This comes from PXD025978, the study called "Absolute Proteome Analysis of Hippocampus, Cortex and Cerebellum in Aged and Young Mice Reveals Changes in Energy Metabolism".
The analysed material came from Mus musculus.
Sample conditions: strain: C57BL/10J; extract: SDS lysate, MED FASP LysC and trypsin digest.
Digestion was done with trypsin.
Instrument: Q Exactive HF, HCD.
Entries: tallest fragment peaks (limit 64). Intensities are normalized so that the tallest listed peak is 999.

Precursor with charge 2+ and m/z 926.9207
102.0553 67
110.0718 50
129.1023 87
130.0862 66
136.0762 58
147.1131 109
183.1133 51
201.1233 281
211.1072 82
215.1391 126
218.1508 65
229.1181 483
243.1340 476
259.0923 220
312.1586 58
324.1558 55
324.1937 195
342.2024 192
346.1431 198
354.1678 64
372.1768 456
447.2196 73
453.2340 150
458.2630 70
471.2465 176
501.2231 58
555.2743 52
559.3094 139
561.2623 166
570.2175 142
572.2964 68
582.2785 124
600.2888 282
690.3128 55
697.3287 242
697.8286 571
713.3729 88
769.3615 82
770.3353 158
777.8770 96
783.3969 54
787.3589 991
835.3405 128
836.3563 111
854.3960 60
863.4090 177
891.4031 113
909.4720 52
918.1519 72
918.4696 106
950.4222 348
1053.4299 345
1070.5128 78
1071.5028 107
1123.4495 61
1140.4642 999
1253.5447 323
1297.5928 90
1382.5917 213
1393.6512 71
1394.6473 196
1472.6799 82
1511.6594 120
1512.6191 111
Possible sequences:
1. EVLEEISCYPENNDAK | 99%
Molecular formula: C78H121N19O31S | Precursor error: +3.9 ppm | Observed mass: 1851.827 Da | Residues whose order the peaks leave open: E1-V2, N13-D14
Ions assigned: a1 = 102.0553 | y1-H2O = 129.1023 | y1-NH3 = 130.0862 | imm(Y) = 136.0762 | y1 = 147.1131 | a2 = 201.1233 | b2-H2O = 211.1072 | LE-CO internal = 215.1391 | y2 = 218.1508 | b2 = 229.1181 | LE internal = 243.1340 | EE internal = 259.0923 | b3-H2O = 324.1937 | b3 = 342.2024 | LEE-H2O internal = 354.1678 | LEE internal = 372.1768 | y4 = 447.2196 | b4-H2O = 453.2340 | b4 = 471.2465 | y5 = 561.2623 | PENND internal = 570.2175 | a5 = 572.2964 | b5-H2O = 582.2785 | b5 = 600.2888 | y6 = 690.3128 | b6 = 713.3729 | y7-NH3 = 770.3353 | y7 = 787.3589 | y8 = 950.4222 | y9 = 1053.4299 | y10-NH3 = 1123.4495 | y10 = 1140.4642 | y11 = 1253.5447 | y12 = 1382.5917